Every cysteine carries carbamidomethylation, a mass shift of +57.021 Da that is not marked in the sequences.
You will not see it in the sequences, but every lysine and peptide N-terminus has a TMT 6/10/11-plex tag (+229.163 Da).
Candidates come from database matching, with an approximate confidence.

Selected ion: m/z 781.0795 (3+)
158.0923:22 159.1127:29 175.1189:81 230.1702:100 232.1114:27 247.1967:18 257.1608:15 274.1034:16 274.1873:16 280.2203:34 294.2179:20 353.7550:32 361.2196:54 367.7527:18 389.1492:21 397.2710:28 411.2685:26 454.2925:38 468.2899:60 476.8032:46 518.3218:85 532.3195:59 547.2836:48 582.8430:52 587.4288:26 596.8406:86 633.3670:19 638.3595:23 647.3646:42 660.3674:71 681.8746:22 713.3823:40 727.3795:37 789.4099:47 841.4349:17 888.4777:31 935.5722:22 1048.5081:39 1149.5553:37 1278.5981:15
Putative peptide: KFSNQETCVEIGESVR
ID confidence: 99%
Next best: none
Modified residues: only the fixed ones
Molecular formula: C94[13C]8H167N25[15N]2O33S
Calculated mass: 2340.2149 Da
Mass error: +0.7 ppm
Explained intensity: 69%
Backbone bonds with an ion: 14 of 15
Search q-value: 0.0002
Order not shown by the fragments: G12-E13
Assignments:
- 158.0923: y1-NH3
- 175.1189: y1
- 230.1702: cleaved tag
- 257.1608: y2-NH3
- 274.1034: internal GES
- 274.1873: y2
- 294.2179: b1++
- 361.2196: y3
- 367.7527: b2++
- 389.1492: internal CVE
- 411.2685: b3++
- 468.2899: b4++
- 532.3195: b5++
- 547.2836: y5
- 587.4288: b1
- 596.8406: b6++
- 638.3595: b7-H2O++
- 647.3646: b7++
- 660.3674: y6
- 727.3795: b8++
- 789.4099: y7
- 841.4349: b10++
- 888.4777: y8
- 935.5722: b4
- 1048.5081: y9
- 1149.5553: y10
- 1278.5981: y11

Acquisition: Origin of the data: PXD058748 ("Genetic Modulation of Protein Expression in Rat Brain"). The sample was obtained from Rattus norvegicus. Conditions of this sample: material: whole brain. Digested with trypsin. The fragmentation method was HCD, and the measurements were made on Orbitrap Fusion.